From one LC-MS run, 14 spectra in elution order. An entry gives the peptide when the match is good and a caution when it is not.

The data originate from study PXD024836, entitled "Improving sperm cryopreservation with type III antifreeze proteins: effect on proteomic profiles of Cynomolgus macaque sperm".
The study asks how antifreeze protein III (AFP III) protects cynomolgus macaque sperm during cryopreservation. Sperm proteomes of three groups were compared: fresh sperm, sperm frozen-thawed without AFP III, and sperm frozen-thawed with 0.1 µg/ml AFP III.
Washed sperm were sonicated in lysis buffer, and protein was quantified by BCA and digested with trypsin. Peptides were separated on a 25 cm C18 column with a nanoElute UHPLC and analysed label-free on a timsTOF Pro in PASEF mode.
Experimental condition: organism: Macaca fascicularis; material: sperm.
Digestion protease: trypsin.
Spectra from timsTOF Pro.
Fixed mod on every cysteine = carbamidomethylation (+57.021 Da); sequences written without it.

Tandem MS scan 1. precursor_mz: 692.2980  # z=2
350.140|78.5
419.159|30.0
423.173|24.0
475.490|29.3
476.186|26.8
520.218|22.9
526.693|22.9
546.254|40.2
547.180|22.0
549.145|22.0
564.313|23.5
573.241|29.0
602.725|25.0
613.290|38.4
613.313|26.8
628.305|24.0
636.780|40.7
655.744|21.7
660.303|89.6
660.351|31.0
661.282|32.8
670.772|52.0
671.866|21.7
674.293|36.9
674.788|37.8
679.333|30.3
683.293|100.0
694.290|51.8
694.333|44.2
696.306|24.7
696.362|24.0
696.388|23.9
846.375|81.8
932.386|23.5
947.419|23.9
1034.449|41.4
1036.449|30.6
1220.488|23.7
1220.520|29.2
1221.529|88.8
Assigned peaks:
350.140	b3
419.159	b4-H2O
546.254	y4
573.241	y9-H2O²⁺
660.303	y5
683.293	precursor-H2O²⁺
846.375	y6
947.419	y7
1034.449	y8
1220.520	y10
Call: (+26.02)-HGESTWNQENR
Confidence: probable

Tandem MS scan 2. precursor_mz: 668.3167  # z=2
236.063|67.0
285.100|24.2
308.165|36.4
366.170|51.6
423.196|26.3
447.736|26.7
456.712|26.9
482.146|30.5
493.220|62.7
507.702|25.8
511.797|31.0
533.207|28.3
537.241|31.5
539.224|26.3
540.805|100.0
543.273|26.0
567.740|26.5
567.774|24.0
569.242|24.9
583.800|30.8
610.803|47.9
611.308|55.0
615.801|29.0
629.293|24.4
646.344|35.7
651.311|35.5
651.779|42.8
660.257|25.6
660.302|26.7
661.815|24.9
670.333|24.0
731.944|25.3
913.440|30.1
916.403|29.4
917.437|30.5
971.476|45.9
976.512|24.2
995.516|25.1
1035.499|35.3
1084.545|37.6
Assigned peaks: no assignments
Call: unidentified

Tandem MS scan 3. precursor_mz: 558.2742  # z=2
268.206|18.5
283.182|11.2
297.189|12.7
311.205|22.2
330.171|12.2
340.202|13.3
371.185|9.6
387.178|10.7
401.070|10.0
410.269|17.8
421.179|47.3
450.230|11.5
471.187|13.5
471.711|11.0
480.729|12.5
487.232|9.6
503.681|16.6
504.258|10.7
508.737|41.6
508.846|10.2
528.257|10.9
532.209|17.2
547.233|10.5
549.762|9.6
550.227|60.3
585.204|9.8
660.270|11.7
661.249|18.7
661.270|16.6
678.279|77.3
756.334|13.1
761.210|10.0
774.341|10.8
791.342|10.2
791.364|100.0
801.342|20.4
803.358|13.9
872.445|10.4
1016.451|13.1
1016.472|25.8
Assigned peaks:
387.178	y7-H2O²⁺
421.179	y4
471.711	y9-NH3²⁺
508.737	y10²⁺
532.209	y5-H2O
549.762	precursor-NH3²⁺
550.227	y5
660.270	y6-H2O
661.249	y6-NH3
678.279	y6
774.341	y7-NH3
791.364	y7
1016.472	y10
Call: VGS(-18.01)VLQEGCGK
Confidence: probable

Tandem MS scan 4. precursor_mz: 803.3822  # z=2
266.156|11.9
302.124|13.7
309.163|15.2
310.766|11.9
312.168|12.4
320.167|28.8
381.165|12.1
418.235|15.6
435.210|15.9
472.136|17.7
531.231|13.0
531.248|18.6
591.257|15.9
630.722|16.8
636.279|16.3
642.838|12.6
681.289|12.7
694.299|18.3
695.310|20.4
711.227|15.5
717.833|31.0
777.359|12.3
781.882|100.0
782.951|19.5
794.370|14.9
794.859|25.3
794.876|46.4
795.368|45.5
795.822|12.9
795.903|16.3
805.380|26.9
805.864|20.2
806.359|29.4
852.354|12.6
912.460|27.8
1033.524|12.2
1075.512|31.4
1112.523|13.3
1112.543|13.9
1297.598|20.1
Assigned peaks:
309.163	b2
531.248	y5
694.299	y6
717.833	y13²⁺
794.370	precursor-H2O²⁺
794.876	precursor-NH3²⁺
912.460	b8
1075.512	b9
1112.543	y10
1297.598	y12
Call: K(+43.01)HGQGTFIYPDGSR
Confidence: uncertain

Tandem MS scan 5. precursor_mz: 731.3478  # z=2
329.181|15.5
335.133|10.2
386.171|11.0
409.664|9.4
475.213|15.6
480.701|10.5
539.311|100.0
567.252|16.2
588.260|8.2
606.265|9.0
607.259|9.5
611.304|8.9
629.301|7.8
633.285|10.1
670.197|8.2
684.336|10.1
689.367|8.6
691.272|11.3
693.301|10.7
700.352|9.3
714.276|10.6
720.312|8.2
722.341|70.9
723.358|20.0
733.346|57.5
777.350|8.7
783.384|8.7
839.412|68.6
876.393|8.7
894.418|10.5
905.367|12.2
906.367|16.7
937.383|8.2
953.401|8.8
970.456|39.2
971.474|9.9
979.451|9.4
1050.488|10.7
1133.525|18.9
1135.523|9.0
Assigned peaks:
329.181	b3
475.213	b4-NH3
539.311	y5
567.252	y10²⁺
606.265	b5-NH3
722.341	precursor-H2O²⁺
839.412	y8
905.367	b8-H2O
906.367	b8-NH3
970.456	y9
1133.525	y10
Call: QSLYMGNEPPPTK
Confidence: probable

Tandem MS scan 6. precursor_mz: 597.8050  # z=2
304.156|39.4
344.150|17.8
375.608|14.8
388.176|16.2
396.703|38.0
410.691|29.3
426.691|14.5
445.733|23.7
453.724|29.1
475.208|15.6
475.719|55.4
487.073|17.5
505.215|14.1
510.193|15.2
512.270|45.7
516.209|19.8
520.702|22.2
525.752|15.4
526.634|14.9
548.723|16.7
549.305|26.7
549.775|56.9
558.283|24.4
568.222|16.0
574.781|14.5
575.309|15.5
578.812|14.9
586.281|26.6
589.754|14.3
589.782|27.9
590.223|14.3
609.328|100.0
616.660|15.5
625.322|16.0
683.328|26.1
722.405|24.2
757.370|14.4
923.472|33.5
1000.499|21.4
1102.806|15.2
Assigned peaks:
558.283	a5
586.281	b5
609.328	y5
683.328	b6
722.405	y6
1000.499	y8
Call: PPDYIPHEVK
Confidence: uncertain

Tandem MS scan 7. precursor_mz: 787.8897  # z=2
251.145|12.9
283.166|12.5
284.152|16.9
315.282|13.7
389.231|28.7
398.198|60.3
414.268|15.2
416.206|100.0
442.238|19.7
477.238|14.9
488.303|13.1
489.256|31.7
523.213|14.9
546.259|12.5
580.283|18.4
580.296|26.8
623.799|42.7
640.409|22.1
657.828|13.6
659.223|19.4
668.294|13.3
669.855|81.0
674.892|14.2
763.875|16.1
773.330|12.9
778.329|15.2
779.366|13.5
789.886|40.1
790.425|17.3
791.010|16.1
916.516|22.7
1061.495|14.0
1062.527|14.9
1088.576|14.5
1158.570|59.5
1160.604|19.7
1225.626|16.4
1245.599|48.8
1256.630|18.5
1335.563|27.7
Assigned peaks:
398.198	b5-H2O
416.206	b5
488.303	y4
1158.570	y10
1245.599	y11
Call: AGSLSPGQEQMVELK with an M+1 precursor
Confidence: uncertain

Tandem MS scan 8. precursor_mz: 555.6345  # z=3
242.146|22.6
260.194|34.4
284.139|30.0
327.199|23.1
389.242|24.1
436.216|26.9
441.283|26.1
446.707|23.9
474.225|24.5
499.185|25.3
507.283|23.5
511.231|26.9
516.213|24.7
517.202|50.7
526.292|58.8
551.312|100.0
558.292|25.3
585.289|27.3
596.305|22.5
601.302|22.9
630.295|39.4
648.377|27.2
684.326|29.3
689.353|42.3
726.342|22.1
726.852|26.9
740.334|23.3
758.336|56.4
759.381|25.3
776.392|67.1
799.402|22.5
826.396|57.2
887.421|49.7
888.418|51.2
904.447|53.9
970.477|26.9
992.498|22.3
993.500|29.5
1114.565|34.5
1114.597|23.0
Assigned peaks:
260.194	y2
389.242	y3
436.216	LN(-17.03)QP internal
516.213	QSYH internal
517.202	SYHE internal
526.292	y4
551.312	b5
648.377	b6
689.353	y5
759.381	y6-NH3
776.392	y6
887.421	y7-NH3
888.418	y7-NH3+i
904.447	y7
1114.597	y9
Call: LVLN(-17.03)QPLQSYHELK
Confidence: uncertain
Alternatives: LVLNQ(-17.03)PLQSYHELK, outside chance

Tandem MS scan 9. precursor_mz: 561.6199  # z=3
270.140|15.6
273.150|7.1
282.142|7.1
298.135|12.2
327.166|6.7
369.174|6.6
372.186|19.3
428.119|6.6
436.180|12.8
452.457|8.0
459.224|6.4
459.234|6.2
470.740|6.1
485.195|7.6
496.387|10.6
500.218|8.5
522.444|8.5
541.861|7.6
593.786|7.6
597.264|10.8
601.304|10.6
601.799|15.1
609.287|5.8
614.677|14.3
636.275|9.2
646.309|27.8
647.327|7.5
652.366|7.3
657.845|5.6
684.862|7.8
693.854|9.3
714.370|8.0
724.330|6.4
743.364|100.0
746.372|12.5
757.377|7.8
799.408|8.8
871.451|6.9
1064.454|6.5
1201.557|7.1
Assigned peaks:
270.140	a3
273.150	SGK internal
298.135	b3
369.174	b4
372.186	y6²⁺
436.180	y3
470.740	b9²⁺
597.264	PPLCE internal
601.304	y10²⁺
646.309	y5
657.845	y11²⁺
743.364	y6
871.451	y7
Call: DT(-18.01)VAIWSGKPPLCEK
Confidence: outside chance
Alternatives: D(-18.01)TVAIWSGKPPLCEK, outside chance

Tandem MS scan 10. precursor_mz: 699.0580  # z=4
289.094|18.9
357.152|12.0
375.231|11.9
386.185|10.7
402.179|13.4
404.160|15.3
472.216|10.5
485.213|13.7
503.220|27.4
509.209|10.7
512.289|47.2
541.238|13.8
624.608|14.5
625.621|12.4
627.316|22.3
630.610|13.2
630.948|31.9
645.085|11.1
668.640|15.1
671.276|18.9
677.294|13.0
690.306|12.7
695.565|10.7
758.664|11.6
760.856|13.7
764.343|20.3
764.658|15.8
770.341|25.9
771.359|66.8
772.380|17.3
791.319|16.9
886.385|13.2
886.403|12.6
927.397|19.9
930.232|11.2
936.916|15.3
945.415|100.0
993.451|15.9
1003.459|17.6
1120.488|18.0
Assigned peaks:
289.094	CQ internal
375.231	y3
386.185	y7²⁺
402.179	CQL internal
404.160	b5
485.213	b6-H2O
503.220	b6
512.289	y4
627.316	y5
630.610	y17³⁺
671.276	PGESHY internal
764.343	y20³⁺
771.359	y7
791.319	b8
886.385	b9-H2O
886.403	y8
936.916	y17-NH3²⁺
945.415	y17²⁺
993.451	y18-NH3²⁺
1120.488	y10
Call: ASGMGVCQLPGESHYVSFDGSN(+0.98)HSIR
Confidence: probable

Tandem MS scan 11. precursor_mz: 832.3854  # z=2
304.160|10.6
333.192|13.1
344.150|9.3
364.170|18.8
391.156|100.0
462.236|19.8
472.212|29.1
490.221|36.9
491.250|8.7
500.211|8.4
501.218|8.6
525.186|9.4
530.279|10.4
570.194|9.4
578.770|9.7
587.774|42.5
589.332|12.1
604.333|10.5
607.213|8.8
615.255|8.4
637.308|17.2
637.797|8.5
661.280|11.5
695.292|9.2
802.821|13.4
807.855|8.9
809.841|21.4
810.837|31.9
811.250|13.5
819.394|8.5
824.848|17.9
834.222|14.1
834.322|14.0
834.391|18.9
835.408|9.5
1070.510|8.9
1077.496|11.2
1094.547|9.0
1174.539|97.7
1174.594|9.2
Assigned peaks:
391.156	b4
472.212	b5-H2O
490.221	b5
578.770	y11-H2O²⁺
587.774	y11²⁺
589.332	y6
637.308	y12²⁺
1077.496	y10
1174.539	b11
Call: DAGFVPNDMQVGQTGK
Confidence: probable

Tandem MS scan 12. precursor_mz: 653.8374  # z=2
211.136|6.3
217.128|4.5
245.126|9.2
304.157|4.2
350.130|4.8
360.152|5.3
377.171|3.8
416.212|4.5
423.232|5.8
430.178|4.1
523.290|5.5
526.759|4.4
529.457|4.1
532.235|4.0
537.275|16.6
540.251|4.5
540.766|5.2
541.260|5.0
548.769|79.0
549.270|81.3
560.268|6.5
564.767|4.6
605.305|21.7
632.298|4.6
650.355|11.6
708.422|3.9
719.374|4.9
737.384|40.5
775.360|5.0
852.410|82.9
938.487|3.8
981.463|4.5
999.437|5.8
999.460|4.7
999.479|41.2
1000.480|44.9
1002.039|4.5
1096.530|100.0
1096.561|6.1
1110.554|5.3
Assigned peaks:
245.126	PF internal
350.130	FDS internal
360.152	PFD internal
416.212	SLNT internal
423.232	y3
537.275	y4
540.251	y9-NH3²⁺
548.769	y9²⁺
549.270	y9²⁺+i
560.268	PFDSL internal
605.305	y10²⁺
650.355	y5
719.374	y6-H2O
737.384	y6
852.410	y7
981.463	y8-H2O
999.479	y8
1000.480	y8+i
1096.530	y9
Call: PLPFDSLNTFR
Confidence: secure

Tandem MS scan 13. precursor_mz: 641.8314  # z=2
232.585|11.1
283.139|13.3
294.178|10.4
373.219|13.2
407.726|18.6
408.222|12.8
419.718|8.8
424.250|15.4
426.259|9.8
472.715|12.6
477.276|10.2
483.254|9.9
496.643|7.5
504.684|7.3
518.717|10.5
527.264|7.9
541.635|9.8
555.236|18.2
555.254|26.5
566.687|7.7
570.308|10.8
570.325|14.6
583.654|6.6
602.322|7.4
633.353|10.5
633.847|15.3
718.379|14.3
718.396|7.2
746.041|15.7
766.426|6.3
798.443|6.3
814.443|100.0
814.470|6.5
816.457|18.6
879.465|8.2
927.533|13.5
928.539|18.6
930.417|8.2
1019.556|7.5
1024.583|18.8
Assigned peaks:
407.726	y6²⁺
555.254	PFFY internal
570.325	y4
814.443	y6
927.533	y7
1024.583	y8
Call: EEPLPFFYLK
Confidence: favoured

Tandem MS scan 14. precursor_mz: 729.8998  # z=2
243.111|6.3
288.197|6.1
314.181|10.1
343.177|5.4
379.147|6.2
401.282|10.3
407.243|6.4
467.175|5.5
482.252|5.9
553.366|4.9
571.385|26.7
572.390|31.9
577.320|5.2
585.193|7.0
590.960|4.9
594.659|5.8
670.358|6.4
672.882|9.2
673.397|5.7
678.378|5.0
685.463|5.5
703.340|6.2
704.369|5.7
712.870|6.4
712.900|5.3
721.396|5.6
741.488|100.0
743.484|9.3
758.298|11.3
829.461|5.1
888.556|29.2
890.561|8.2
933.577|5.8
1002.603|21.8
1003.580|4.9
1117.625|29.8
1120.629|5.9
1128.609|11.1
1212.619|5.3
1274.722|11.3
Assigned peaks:
288.197	y2
401.282	y3
571.385	y5
672.882	y13²⁺
741.488	y7
758.298	b8-NH3
888.556	y8
1002.603	y9
1117.625	y10
Call: NAGVDNFGLGLLLR
Confidence: secure